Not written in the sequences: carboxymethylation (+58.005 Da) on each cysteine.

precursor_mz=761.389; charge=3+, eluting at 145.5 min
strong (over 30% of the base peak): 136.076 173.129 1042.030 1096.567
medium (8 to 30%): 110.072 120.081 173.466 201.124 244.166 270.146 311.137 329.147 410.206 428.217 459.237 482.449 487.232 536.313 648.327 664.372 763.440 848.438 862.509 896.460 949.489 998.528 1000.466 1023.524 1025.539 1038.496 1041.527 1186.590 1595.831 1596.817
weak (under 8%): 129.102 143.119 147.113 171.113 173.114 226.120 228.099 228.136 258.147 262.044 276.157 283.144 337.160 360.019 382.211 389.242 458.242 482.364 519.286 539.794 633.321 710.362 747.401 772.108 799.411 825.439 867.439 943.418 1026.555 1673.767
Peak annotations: 147.113 [y1 +K]; 276.157 [y2 +E]; 389.242 [y3 +L]; 536.313 [y4 +F]; 664.372 [y5 +Q]; 763.440 [y6 +V]; 862.509 [y7 +V]; 1023.524 [y8 +C]; 1186.590 [y9 +Y]; 1595.831 [y13]; 1041.527 [y17(2+)]; 201.124 [b2 +SL]; 1025.539 [b9]; 129.102 [y1-H2O]; 258.147 [y2-H2O]; 519.286 [y4-NH3]; 270.146 [b3-H2O]; 539.794 [b10-H2O(2+)]; 173.129 [a2]; 226.120 [internal-PQ]; 228.136 [internal-VQ]; 487.232 [internal-SVYH]; 110.072 [imm(H)]; 120.081 [imm(F)]; 136.076 [imm(Y)]; 1042.030 [y17(2+) M+1]
Rank 1: SLSVYHPQLAYCVVQFLEK
Reliability: confident
Mods: only the fixed ones
Elemental formula: C106H160N24O30S
Cleavages seen: 12 of 18
Precursor neutral mass: 2281.145 Da
Stretches of unproven order: S1-L2, S3-H6, P7-L9

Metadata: The sample was obtained from Homo sapiens. Sample details: material: immortalized podocytes, streptavidin pulldown; treatment: BioID bait Rac1; genotype: wild type. Proteins were proteolysed with trypsin. Spectra from Orbitrap Fusion.